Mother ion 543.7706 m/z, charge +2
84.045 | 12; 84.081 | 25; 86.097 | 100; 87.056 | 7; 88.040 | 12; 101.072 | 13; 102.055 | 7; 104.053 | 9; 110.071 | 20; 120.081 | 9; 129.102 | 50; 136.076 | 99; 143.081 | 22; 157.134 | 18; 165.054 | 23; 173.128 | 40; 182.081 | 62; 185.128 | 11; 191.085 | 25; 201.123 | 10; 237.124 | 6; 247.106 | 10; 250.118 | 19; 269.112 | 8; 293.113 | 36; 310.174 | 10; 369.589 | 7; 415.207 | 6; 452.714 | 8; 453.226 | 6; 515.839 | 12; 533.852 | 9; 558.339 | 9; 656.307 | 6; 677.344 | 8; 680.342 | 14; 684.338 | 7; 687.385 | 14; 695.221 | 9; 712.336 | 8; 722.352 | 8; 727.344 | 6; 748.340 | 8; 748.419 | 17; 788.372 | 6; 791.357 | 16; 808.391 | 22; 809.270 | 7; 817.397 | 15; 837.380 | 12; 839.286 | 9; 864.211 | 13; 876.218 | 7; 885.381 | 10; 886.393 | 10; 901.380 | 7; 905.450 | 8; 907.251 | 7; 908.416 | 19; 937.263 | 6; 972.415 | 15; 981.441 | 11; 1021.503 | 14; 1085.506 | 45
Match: SMKKAMVEY (prob. 85%); something else (prob. 15%)
Elemental formula: C47H79N11O14S2 | Calculated monoisotopic mass: 1085.5249 Da | Error: +1.6 ppm | Intensity explained: 28% | Bonds covered: 2 of 8 | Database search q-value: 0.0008 | Source protein: Poly [ADP-ribose] polymerase 1 (PARP1, P09874) | Position in protein: 681-689 | Neutral mass: 1085.527 Da | Order taken from the database: S1-M6, V7-E8
Identified fragments: immonium E-H2O (84.045), immonium K-NH3 (84.081), immonium E (102.055), immonium M (104.053), immonium Y (136.076), y1+ (182.081), a2+ (191.085), y2-H2O+ (293.113), b8++ (453.226), b6+ (677.344), y6-H2O+ (722.352), b8+ (905.450)

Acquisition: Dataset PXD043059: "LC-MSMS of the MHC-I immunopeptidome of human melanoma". The origin of the sample is Homo sapiens. The sample: extract: MHC class I immunoprecipitated peptides. No digest: the peptides were measured without adding a protease. Instrument: orbitrap.